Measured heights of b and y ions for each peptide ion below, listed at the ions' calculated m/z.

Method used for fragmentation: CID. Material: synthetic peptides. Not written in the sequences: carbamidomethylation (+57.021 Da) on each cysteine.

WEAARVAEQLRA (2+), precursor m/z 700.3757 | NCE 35
246.156, 2% <y2>; 316.129, 5% <b2>; 359.240, 2% <y3>; 387.166, 4% <b3>; 458.203, 2% <b4>;
471.778, 5% <y8^2>; 487.299, 35% <y4>; 507.296, 19% <y9^2>; 521.259, 2% <b9^2>; 542.815, 100% <y10^2>;
577.801, 2% <b10^2>; 607.336, 4% <y11^2>; 614.305, 9% <b5>; 616.341, 7% <y5>; 655.852, 38% <b11^2>;
687.378, 14% <y6>; 713.373, 3% <b6>; 784.410, 6% <b7>; 786.447, 17% <y7>; 913.453, 31% <b8>;
1013.585, 1% <y9>; 1041.511, 9% <b9>; 1154.595, 7% <b10>

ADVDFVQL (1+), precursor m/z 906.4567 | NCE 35
359.229, 3% <y3>; 401.167, 3% <b4>; 506.297, 3% <y4>; 548.235, 24% <b5>; 621.324, 2% <y5>;
647.304, 100% <b6>; 720.393, 3% <y6>; 775.362, 68% <b7>; 835.420, 2% <y7>

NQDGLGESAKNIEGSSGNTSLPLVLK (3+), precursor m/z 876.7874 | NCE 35
260.197, 8% <y2>; 358.136, 5% <b3>; 359.265, 8% <y3>; 385.263, 3% <y7^2>; 415.157, 4% <b4>;
472.349, 4% <y4>; 492.808, 4% <y9^2>; 500.738, 8% <b10^2>; 521.319, 3% <y10^2>; 528.241, 13% <b5>;
557.760, 5% <b11^2>; 564.835, 4% <y11^2>; 569.402, 100% <y5>; 585.263, 4% <b6>; 608.351, 7% <y12^2>;
614.302, 13% <b12^2>; 636.862, 7% <y13^2>; 678.823, 25% <b13^2>; 682.486, 32% <y6>; 701.383, 11% <y14^2>;
707.334, 23% <b14^2>; 714.305, 17% <b7>; 750.850, 20% <b15^2>; 757.925, 11% <y15^2>; 769.518, 75% <y7>;
794.366, 43% <b16^2>; 801.337, 16% <b8>; 814.946, 28% <y16^2>; 822.877, 17% <b17^2>; 870.566, 7% <y8>;
914.512, 15% <y18^2>; 930.422, 61% <b19^2>; 958.028, 16% <y19^2>; 973.938, 15% <b20^2>; 984.609, 33% <y9>;
1000.469, 12% <b10>; 1022.550, 51% <y20^2>; 1030.480, 69% <b21^2>; 1041.630, 75% <y10>; 1051.060, 73% <y21^2>;
1079.006, 4% <b22^2>; 1107.602, 7% <y22^2>; 1114.512, 11% <b11>; 1128.662, 35% <y11>; 1136.113, 28% <y23^2>;
1185.083, 93% <b24^2>; 1193.627, 56% <y24^2>; 1215.694, 12% <y12>; 1227.596, 17% <b12>; 1241.625, 21% <b25^2>;
1257.656, 3% <y25^2>; 1272.716, 35% <y13>; 1356.639, 19% <b13>; 1401.758, 13% <y14>; 1413.661, 7% <b14>;
1500.693, 4% <b15>

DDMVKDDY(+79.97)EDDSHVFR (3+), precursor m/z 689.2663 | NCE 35
231.061, 4% <b2>; 279.661, 12% <y4^2>; 322.187, 28% <y2>; 323.177, 34% <y5^2>; 362.102, 19% <b3>;
380.690, 26% <y6^2>; 410.163, 3% <b7^2>; 421.256, 27% <y3>; 438.204, 20% <y7^2>; 461.170, 9% <b4>;
502.725, 1% <y8^2>; 531.678, 4% <b8^2>; 558.315, 18% <y4>; 589.265, 8% <b5>; 596.199, 7% <b9^2>;
624.240, 33% <y9^2>; 645.347, 49% <y5>; 653.713, 18% <b10^2>; 681.754, 10% <y10^2>; 704.292, 6% <b6>;
711.226, 1% <b11^2>; 739.267, 55% <y11^2>; 754.742, 10% <b12^2>; 760.374, 15% <y6>; 803.315, 100% <y12^2>;
819.319, 14% <b7>; 823.272, 14% <b13^2>; 852.849, 27% <y13^2>; 872.806, 12% <b14^2>; 875.401, 14% <y7>;
918.369, 26% <y14^2>; 946.340, 11% <b15^2>; 975.882, 2% <y15^2>; 1004.443, 4% <y8>; 1062.349, 8% <b8>;
1191.391, 7% <b9>; 1247.473, 3% <y9>; 1306.418, 13% <b10>; 1421.445, 12% <b11>; 1477.527, 2% <y11>;
1508.477, 3% <b12>